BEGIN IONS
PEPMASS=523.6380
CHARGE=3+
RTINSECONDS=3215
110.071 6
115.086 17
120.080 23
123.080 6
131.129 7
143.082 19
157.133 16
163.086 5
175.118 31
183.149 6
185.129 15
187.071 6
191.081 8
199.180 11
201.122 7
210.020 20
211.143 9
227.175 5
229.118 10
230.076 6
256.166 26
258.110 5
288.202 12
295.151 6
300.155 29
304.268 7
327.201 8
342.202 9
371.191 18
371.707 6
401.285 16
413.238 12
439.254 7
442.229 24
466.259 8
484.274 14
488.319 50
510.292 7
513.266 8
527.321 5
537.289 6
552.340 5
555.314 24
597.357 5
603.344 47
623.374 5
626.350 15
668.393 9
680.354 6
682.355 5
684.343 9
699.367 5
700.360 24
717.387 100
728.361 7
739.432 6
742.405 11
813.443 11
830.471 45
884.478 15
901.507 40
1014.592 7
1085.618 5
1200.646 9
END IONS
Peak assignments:
175.118 → y1 +R
288.202 → y2 +L
401.285 → y3 +L
488.319 → y4 +S
603.344 → y5 +D
717.387 → y6 +N
830.471 → y7 +L
901.507 → y8 +A
1014.592 → y9 +L
1085.618 → y10 +A
1200.646 → y11 +D
143.082 → b2 +AA
256.166 → b3 +L
484.274 → b5 +LD
555.314 → b6 +A
668.393 → b7 +L
739.432 → b8 +A
699.367 → y6-H2O
700.360 → y6-NH3
813.443 → y7-NH3
884.478 → y8-NH3
466.259 → b5-H2O
115.086 → a2
527.321 → a6
157.133 → internal AL-CO
185.129 → internal AL
187.071 → internal DA
199.180 → internal LL-CO
201.122 → internal SL
227.175 → internal LL
229.118 → internal LD
230.076 → internal ND
300.155 → internal LDA
342.202 → internal LLD
371.191 → internal DALA
413.238 → internal ALLD
Likeliest peptide: AALLDALALNDSLLR
P(correct): 99%
PTMs: none | Chemical formula: C69H121N19O22 | Intensity explained: 74% | Species: Toxoplasma gondii | Neutral mass: 1567.892 Da

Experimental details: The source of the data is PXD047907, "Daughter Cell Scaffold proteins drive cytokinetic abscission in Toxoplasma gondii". Organism of origin: Toxoplasma gondii GT1. The study characterises Daughter Cell Scaffold proteins (DCS1, DCS2, PP2A-B2/DCS3) needed for cytokinetic abscission in Toxoplasma gondii tachyzoites. HA-tagged auxin-degradable strains and the parental Tir1 strain were used in anti-HA co-immunoprecipitations, with input and bound fractions analysed by mass spectrometry to find interacting partners. Experimental condition: material: tachyzoites. The protein sample was treated with trypsin for digestion. MS used: Q Exactive.